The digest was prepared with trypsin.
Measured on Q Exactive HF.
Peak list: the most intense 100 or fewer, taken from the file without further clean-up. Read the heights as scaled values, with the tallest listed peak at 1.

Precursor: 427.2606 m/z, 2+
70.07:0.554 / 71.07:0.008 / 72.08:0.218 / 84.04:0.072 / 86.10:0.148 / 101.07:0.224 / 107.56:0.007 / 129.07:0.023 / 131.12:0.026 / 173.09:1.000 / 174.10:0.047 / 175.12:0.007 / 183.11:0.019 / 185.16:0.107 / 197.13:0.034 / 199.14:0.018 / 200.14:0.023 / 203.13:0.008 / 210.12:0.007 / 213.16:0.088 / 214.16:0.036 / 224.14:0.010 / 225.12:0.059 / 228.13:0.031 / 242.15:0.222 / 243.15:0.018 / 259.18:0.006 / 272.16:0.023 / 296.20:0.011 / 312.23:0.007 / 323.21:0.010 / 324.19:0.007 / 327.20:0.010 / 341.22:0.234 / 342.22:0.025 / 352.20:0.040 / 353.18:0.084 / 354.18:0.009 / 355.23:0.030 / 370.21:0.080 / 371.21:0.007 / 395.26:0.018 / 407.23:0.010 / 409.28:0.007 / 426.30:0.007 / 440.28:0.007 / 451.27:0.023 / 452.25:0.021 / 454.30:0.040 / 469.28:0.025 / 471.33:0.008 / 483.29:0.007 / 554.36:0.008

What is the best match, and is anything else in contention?
VLQLQVPG
Confidence: 98%

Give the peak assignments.
  70.07 immonium P
  71.07 immonium P iso1
  72.08 immonium V
  84.04 immonium Q-NH3
  86.10 immonium L/I
  101.07 immonium Q
  173.09 y2
  174.10 y2 iso1
  185.16 a2
  197.13 internal-VP
  200.14 internal-QV-CO
  213.16 b2
  214.16 internal-LQ-CO
  228.13 internal-QV
  242.15 internal-LQ
  243.15 internal-LQ iso1
  272.16 y3
  323.21 b3-H2O
  324.19 b3-NH3
  341.22 b3
  342.22 b3 iso1
  355.23 internal-LQL
  370.21 internal-QLQ
  371.21 internal-QLQ iso1
  426.30 a4
  454.30 b4
  469.28 internal-QLQV
  483.29 internal-LQLQ

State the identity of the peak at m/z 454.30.
The ion at m/z 454.30 is b4, corresponding to the first 4 residues (VLQL), charge 1+.

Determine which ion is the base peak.
The peak at m/z 173.09 belongs to y2, i.e. the last 2 residues (PG), charge 1+.